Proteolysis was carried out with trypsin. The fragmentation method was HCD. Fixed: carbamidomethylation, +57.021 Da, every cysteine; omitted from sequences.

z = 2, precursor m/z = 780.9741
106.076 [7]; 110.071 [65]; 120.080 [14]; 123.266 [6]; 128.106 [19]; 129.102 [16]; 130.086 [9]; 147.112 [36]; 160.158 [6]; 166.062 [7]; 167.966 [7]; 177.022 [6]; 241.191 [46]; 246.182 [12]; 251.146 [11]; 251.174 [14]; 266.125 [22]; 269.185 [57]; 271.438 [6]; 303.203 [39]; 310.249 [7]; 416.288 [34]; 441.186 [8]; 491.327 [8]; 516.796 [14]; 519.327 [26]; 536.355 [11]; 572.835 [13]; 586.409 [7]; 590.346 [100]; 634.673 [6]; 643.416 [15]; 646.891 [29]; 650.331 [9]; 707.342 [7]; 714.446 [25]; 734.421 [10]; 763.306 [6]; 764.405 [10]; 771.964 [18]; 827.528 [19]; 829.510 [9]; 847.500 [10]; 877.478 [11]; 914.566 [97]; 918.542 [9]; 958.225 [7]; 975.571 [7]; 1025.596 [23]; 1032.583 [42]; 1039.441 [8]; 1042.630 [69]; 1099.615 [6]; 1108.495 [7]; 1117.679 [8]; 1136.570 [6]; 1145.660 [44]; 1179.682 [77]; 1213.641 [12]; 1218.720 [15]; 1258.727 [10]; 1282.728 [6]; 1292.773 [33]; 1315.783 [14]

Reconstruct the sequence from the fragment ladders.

Precursor m/z 780.9741 at 2+ works out to 1559.934 Da neutral mass.

y ions, from the C-terminus, starting at water plus a proton (19.018):
y1 147.112: +128.094 = K
y2 246.182: +99.070 = V
y3 303.203: +57.021 = G
y4 416.288: +113.085 = L/I
y(n) 643.416: +227.128 = a gap that fits A + R, or L/I + N, or Q + V (order open)
y(n) 714.446: +71.030 = A
y(n) 827.528: +113.082 = L/I
y(n) 914.566: +87.038 = S
y(n) 1042.630: +128.064 = Q
y(n) 1179.682: +137.052 = H
y(n) 1292.773: +113.091 = L/I
The last y ion falls 268.17 short of MH+, which corresponds to an unassigned stretch

b-ion series, N-terminus onward, starting at 1.007 (a proton):
b(n) 269.185: +268.178 = an unassigned stretch
b(n) 519.327: +250.142 = a gap that fits H + L/I (order open)
b(n) 734.421: +215.094 = a gap that fits N + T, or Q + S (order open)
b(n) 847.500: +113.079 = L/I
b(n) 918.542: +71.042 = A
b(n) 975.571: +57.029 = G
b(n) 1032.583: +57.012 = G
b(n) 1145.660: +113.077 = L/I
b(n) 1315.783: +170.123 = a gap that fits A + V, or G + L/I (order open)
Subtract the last b ion from the whole peptide (MH+, less water): 227.15 = a gap that fits A + R, or K + V (order open)

So far the sequence reads <gap 268.178>LHQSLAGGLLGVK, with masses in place of the unread parts. L is written for L/I.

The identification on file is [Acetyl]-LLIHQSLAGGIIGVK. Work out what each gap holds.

268.178: [Acetyl]-LL, 268.179 by calculation
The whole peptide comes to 1559.940 Da, against 1559.934 measured.

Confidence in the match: 99%
Annotated peaks: 147.112 [y(1)] | 246.182 [y(2)] | 303.203 [y(3)] | 416.288 [y(4)] | 643.416 [y(7)] | 714.446 [y(8)] | 827.528 [y(9)] | 914.566 [y(10)] | 1042.630 [y(11)] | 1179.682 [y(12)] | 590.346 [y(12) 2+] | 1292.773 [y(13)] | 646.891 [y(13) 2+] | 269.185 [b(2)] | 519.327 [b(4)] | 734.421 [b(6)] | 847.500 [b(7)] | 918.542 [b(8)] | 975.571 [b(9)] | 1032.583 [b(10)] | 516.796 [b(10) 2+] | 1145.660 [b(11)] | 1315.783 [b(13)] | 129.102 [y(1)-H2O] | 130.086 [y(1)-NH3] | 1025.596 [y(11)-NH3] | 251.174 [b(2)-H2O] | 128.106 [a(1)] | 241.191 [a(2)] | 1117.679 [a(11)] | 771.964 [precursor-H2O 2+] | 266.125 [HQ internal] | 110.071 [imm(H)]